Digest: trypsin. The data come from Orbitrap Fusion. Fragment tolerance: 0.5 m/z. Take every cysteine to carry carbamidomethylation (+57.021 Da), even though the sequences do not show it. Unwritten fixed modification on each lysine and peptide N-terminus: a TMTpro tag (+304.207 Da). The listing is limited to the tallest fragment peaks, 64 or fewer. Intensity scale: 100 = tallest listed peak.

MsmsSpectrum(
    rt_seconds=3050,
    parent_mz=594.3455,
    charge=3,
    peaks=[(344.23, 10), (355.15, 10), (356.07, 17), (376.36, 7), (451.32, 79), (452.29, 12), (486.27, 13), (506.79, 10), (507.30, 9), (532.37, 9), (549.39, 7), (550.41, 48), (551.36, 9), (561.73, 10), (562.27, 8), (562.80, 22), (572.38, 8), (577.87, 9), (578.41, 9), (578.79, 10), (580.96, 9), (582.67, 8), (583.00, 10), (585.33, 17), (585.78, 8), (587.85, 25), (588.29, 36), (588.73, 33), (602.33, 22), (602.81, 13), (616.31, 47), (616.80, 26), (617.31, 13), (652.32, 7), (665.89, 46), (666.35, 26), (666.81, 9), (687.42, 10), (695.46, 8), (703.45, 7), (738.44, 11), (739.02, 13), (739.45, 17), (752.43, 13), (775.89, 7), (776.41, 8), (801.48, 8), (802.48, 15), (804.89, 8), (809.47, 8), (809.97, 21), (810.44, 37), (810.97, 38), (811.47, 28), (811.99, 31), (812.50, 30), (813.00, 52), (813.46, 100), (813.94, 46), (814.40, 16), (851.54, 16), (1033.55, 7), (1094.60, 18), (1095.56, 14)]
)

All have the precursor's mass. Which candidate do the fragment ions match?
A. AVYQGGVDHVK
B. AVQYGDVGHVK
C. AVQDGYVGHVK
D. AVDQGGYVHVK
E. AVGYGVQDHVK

Best fit: E
The number of matched b and y ions is 11 for A, 9 for B, 11 for C, 11 for D and 14 for E.

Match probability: 0.99
Peak labels:
344.23: y6+++ or y3++
376.36: b1
451.32: y1
452.29: y1 isotope
532.37: b3
550.41: y2
551.36: y2 isotope
588.29: prec-H2O+++
616.31: b9++
665.89: b10++
687.42: y3
695.46: b4
703.45: y10++
752.43: b5
802.48: y4
851.54: b6
1094.60: b8
1095.56: b8 isotope